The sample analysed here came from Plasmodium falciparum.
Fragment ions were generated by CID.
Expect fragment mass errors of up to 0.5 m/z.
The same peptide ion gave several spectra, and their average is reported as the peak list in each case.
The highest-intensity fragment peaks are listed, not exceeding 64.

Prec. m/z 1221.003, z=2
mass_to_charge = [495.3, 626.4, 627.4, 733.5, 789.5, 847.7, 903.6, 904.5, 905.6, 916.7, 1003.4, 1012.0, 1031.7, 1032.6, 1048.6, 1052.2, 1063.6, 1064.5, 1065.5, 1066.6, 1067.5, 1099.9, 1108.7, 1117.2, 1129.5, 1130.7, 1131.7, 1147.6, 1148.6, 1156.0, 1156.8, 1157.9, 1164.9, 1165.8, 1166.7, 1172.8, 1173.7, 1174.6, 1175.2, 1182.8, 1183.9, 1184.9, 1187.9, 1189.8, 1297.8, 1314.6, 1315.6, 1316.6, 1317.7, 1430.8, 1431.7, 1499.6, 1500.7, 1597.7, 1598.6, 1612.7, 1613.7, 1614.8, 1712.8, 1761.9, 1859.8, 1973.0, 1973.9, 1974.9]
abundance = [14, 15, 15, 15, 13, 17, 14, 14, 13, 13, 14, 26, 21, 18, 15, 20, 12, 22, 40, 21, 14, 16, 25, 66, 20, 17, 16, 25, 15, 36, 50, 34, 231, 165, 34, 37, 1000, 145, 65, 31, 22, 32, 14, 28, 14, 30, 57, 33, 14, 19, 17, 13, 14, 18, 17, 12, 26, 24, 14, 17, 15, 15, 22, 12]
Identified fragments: y(18) 2+ = 1164.9
First choice: IPIFNFNSDS[Phospho]YC[Carbamidomethyl]NYMNSFK (medium, 75%); alternatively IPIFNFNSDSY[Phospho]C[Carbamidomethyl]NYMNSFK (very low, 10%)